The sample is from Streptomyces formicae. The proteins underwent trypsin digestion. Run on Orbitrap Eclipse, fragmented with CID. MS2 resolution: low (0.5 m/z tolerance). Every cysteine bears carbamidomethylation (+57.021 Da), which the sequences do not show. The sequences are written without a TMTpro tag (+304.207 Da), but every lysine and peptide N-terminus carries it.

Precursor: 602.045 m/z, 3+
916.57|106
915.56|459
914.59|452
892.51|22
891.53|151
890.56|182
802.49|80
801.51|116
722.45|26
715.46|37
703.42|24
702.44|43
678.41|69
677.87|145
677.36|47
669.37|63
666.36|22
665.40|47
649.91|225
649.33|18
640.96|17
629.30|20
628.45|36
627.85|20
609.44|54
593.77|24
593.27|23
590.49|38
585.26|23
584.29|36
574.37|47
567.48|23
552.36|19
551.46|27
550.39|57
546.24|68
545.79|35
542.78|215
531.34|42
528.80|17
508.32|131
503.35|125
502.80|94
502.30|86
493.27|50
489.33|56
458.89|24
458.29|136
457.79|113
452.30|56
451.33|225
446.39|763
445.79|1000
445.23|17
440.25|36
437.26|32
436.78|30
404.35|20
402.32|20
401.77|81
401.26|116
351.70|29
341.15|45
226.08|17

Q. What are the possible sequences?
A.
#1 VLNAVLPQDVK | very high, 99%

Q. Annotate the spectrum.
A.
* 401.26 = b5++
* 445.79 = y5++
* 451.33 = y1+
* 452.30 = y1+ 13C
* 458.29 = b6++
* 489.33 = a2+
* 502.80 = y6++
* 550.39 = y2+
* 551.46 = y2+ 13C
* 665.40 = y3+
* 666.36 = y3+ 13C
* 677.87 = b10++
* 702.44 = b4+
* 703.42 = b4+ 13C
* 801.51 = b5+
* 890.56 = y5+
* 914.59 = b6+